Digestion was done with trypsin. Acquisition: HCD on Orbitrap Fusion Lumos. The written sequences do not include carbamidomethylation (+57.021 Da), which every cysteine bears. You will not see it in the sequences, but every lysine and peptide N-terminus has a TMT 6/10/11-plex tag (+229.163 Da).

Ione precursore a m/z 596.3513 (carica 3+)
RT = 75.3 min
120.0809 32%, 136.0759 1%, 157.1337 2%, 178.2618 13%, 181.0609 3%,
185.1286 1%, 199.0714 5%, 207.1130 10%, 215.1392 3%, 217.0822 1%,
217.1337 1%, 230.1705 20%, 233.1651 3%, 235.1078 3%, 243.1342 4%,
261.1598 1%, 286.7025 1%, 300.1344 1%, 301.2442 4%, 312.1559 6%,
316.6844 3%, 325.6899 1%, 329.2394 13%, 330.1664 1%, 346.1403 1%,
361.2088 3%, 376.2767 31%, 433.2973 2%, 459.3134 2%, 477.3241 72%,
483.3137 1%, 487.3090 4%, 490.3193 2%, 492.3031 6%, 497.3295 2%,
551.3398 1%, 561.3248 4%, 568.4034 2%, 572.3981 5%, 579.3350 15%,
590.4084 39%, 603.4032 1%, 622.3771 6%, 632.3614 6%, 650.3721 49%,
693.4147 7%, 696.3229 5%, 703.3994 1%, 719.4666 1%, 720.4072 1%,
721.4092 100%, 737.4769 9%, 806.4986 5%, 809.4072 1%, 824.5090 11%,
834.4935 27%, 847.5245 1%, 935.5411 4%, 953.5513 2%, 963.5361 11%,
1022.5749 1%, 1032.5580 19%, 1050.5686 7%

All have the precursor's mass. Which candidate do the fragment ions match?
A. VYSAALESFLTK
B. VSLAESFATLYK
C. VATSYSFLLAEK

The answer is A.

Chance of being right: 0.99
Identified fragments:
y1	376.2767
y2	477.3241
y3	590.4084
y4	737.4769
y5	824.5090
y6	953.5513
b1	329.2394
b2	492.3031
b3	579.3350
b4	650.3721
b5	721.4092
b6	834.4935
b7	963.5361
b8	1050.5686
y2-H2O	459.3134
y3-H2O	572.3981
y3-H2O(2+)	286.7025
y4-H2O	719.4666
y5-H2O	806.4986
y6-H2O	935.5411
b3-H2O	561.3248
b4-H2O	632.3614
b5-H2O	703.3994
b8-H2O	1032.5580
a1	301.2442
a3	551.3398
a4	622.3771
a5	693.4147
a8	1022.5749
int(AL-CO)	157.1337
int(AL)	185.1286
int(ES-H2O)	199.0714
int(SF-CO)	207.1130
int(LT)	215.1392
int(ES)	217.0822
int(FL-CO)	233.1651
int(SF)	235.1078
int(LE)	243.1342
int(FL)	261.1598
int(LES-H2O)	312.1559
int(LES)	330.1664
imm F	120.0809
imm Y	136.0759
whole tag	230.1705